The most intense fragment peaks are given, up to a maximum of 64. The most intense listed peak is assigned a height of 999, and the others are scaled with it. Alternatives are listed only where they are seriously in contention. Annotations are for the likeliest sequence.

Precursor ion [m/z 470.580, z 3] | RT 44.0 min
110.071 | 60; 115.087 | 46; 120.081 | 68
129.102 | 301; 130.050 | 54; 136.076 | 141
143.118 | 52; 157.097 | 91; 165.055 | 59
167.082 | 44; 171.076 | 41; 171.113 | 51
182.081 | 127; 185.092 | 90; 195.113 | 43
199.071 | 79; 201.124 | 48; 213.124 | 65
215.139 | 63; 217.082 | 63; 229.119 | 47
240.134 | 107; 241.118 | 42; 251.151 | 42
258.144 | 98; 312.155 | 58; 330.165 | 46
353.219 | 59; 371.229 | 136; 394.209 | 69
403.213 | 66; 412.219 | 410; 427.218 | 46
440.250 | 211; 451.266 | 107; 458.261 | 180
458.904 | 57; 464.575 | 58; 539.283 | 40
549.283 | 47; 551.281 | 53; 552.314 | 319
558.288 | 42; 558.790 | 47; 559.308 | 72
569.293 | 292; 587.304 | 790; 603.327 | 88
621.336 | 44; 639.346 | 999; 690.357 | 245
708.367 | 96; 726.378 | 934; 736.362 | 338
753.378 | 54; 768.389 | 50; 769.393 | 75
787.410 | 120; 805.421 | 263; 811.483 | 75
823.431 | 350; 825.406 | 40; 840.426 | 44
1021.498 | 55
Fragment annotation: immonium Y (136.08) | internal PS-CO (157.10) | internal PS-H2O (167.08) | y1 (182.08) | internal PS (185.09) | internal SE-H2O (199.07) | internal LS (201.12) | internal SE (217.08) | b2-H2O (240.13) | b2-NH3 (241.12) | b2 (258.14) | internal ELS-H2O (312.16) | internal ELS (330.17) | b3-H2O (353.22) | b3 (371.23) | y7-H2O 2+ (403.21) | y7 2+ (412.22) | internal LSEP (427.22) | b4-H2O (440.25) | y3 (451.27) | b4 (458.26) | p-H2O 3+ (464.58) | b10-H2O 2+ (549.28) | y4 (552.31) | b10 2+ (558.29) | b10 2+ iso1 (558.79) | a5 (559.31) | b5-H2O (569.29) | b5 (587.30) | y5-H2O (621.34) | y5 (639.35) | y6-H2O (708.37) | y6 (726.38) | b7-H2O (753.38) | y7-H2O (805.42) | y7 (823.43) | y9-H2O (1021.50)
Peptide matches:
- KELSEPSSTRIY, probability 99%
Molecular formula: C61H100N16O22; Matched intensity: 75%; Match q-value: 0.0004; Protein match: Carbamoyl-phosphate synthase [ammonia], mitochondrial (CPS1, P31327); Taxon: Homo sapiens; Precursor neutral mass: 1408.718 Da; Order taken from the database: K1-E2

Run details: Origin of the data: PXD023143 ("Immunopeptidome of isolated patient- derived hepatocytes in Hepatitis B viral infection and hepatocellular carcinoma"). Sample from Homo sapiens. There was no protease digestion in this experiment. Which instrument and fragmentation? Orbitrap Fusion Lumos and HCD.